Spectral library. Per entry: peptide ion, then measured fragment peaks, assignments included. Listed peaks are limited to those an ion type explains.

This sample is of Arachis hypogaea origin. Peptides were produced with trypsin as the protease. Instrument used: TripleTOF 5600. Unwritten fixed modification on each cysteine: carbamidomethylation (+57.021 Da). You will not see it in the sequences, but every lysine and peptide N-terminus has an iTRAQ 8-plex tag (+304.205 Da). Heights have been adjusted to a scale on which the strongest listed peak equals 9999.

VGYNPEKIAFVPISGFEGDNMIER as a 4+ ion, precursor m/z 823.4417
136.075(3161) immonium Y
175.120(5820) y1
292.130(1640) int(SGF)
304.163(5698) y2
305.212(3531) tag ion
404.275(9999) b1
417.247(3570) y3
461.307(3161) b2
548.286(2275) y4
624.360(3026) b3
662.321(6459) y5
698.905(4070) b7++
732.835(2295) y13++
738.404(9508) b4
777.359(2535) y6
835.456(1646) b5
864.489(7782) b10++
914.019(8610) b11++
946.380(2133) y8-NH3
963.422(4814) y8
1110.471(2912) y9
1167.494(4814) y10
1254.550(8371) y11
1464.683(3161) y13
1509.906(3410) b8
1580.908(8617) b9
Probability correct: 99%

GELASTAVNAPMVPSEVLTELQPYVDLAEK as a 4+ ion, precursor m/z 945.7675
136.075(565) immonium Y
167.081(648) int(PS-H2O)
185.092(648) int(PS)
186.088(523) int(NA)
197.128(791) int(VP)
201.105(1668) int(PM-CO)
214.119(565) int(VN)
229.101(2864) int(PM)
231.097(784) int(TE)
233.130(2132) int(PY-CO)
242.150(385) int(LQ)
261.125(1850) int(PY)
285.156(641) int(AVN)
296.124(1939) int(PSE-H2O)
305.211(583) tag ion
314.135(3058) int(PSE)
316.148(474) int(SEV)
328.168(1664) int(PMV)
356.194(352) int(AVNA)
360.193(608) int(PYV)
362.230(1022) b1
378.166(510) int(YVD)
413.203(3842) int(VPSE)
415.202(370) int(MVPS)
451.316(2867) y1
463.281(591) a2
475.217(1989) int(PYVD)
491.273(4546) b2
562.348(627) y2-H2O
576.359(640) a3
580.358(2686) y2
604.356(5921) b3
641.297(1194) int(PMVPSE)
651.395(2760) y3
675.393(6923) b4
744.415(1827) b5-H2O
764.478(2112) y4
845.460(4663) b6-H2O
863.474(2049) b6
879.506(2449) y5
916.501(2575) b7-H2O
934.510(8375) b7
978.570(961) y6
1033.577(2408) b8
1147.629(2034) b9
1201.640(436) b10-NH3
1218.657(9999) b10
1238.694(5994) y8
1349.725(429) y9-NH3
1366.744(372) y9
Probability correct: 99%

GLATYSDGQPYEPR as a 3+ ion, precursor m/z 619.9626
136.078(9115) immonium Y
272.173(9335) y2
362.227(4921) b1
386.195(1352) y6-H2O++
390.167(1623) int(PYE)
401.208(1628) y3
447.318(1623) a2
475.313(5463) b2
629.392(4328) b4-H2O
647.398(1092) b4
661.330(9999) y5
772.375(1155) y6-NH3
810.478(1700) b5
897.499(1155) b6
961.446(2522) y8
1069.541(884) b8
1197.607(541) b9
1211.545(614) y10
Probability correct: 99%